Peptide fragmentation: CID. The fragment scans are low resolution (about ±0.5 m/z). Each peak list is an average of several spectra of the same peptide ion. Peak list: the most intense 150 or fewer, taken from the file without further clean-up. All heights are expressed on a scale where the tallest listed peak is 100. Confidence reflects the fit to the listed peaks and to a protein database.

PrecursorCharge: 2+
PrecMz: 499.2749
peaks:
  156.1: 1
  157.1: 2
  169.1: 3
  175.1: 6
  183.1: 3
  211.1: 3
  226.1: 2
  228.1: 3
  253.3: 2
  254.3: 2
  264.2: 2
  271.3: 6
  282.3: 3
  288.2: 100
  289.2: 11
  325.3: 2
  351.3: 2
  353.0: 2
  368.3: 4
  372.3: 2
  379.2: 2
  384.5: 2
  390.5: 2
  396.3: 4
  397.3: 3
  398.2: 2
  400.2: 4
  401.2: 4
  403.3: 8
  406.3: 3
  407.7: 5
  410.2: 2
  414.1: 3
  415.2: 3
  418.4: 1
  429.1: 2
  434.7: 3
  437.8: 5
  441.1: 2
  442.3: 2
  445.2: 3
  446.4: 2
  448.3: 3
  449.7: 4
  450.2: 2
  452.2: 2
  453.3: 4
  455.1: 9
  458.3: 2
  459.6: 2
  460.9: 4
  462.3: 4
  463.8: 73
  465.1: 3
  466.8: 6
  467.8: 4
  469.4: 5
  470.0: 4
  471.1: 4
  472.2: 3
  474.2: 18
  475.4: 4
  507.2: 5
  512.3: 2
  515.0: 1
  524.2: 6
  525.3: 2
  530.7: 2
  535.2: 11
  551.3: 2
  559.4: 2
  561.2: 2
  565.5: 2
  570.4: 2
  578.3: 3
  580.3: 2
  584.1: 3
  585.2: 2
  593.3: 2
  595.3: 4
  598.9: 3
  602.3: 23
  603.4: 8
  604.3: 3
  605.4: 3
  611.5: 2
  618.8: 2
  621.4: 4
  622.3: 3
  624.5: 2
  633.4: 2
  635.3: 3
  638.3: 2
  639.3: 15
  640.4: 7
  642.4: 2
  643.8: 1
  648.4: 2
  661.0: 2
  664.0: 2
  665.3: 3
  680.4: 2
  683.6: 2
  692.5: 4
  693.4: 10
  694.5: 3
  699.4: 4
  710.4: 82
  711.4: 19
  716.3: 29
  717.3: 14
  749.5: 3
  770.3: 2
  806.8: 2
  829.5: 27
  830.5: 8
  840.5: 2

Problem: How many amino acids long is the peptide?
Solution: It has 9 residues.

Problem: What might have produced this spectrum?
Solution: APLNQADLR
Reliability: 0.99

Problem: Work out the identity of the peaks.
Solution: b(2) = 169.1 | y(1) = 175.1 | b(3) = 282.3 | y(2) = 288.2 | b(4) = 396.3 | y(3) = 403.3 | y(8)++ = 463.8 | y(4) = 474.2 | y(4) 13C = 475.4 | b(5)-NH3 = 507.2 | b(5) = 524.2 | b(5) 13C = 525.3 | b(6)-NH3 = 578.3 | b(6) = 595.3 | y(5) = 602.3 | y(5) 13C = 603.4 | b(7)-NH3 = 693.4 | b(7)-NH3 13C = 694.5 | b(7) = 710.4 | b(7) 13C = 711.4 | y(6) = 716.3 | y(6) 13C = 717.3 | y(7) = 829.5 | y(7) 13C = 830.5